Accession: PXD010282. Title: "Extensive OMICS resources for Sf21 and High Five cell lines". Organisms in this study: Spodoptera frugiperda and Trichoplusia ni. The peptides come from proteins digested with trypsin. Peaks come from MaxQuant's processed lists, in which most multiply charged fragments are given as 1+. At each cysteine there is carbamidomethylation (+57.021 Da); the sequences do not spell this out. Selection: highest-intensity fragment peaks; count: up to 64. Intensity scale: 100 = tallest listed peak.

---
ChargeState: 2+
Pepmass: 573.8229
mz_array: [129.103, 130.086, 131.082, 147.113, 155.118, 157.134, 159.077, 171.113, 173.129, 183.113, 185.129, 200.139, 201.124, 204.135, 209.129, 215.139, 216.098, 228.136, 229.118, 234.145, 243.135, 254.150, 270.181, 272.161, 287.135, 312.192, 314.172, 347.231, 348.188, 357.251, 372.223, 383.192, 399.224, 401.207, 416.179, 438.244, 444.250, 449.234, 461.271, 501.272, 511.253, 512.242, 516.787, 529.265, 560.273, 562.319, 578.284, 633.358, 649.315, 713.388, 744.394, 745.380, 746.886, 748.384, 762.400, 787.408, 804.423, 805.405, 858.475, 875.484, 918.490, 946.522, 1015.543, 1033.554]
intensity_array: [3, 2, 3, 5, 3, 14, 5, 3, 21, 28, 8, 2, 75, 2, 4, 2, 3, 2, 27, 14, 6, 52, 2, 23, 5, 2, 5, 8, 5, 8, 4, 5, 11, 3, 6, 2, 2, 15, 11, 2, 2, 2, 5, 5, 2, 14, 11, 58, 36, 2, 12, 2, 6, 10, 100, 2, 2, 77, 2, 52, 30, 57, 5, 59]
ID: LSALEATNISK, 0.99
Theoretical neutral mass: 1145.6292 Da; Matched intensity: 69%; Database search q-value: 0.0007; Taxon: Trichoplusia ni; Order taken from the database: none
Peak labels: 129.10 is y1-H2O, 130.09 is y1-NH3, 131.08 is int SA-CO, 147.11 is y1, 157.13 is int AL-CO, 159.08 is int SA, 173.13 is a2, 183.11 is b2-H2O, 185.13 is int AL, 200.14 is int NI-CO, 201.12 is b2, 215.14 is int LE-CO, 216.10 is int TN, 228.14 is int NI, 234.15 is y2, 243.14 is int LE, 254.15 is b3-H2O, 272.16 is b3, 287.14 is int ATN, 314.17 is int ALE, 347.23 is y3, 416.18 is int EATN, 438.24 is y8++, 444.25 is y4-NH3, 461.27 is y4, 562.32 is y5, 633.36 is y6, 744.39 is y7-H2O, 745.38 is y7-NH3, 762.40 is y7, 875.48 is y8, 946.52 is y9, 1015.54 is y10-H2O, 1033.55 is y10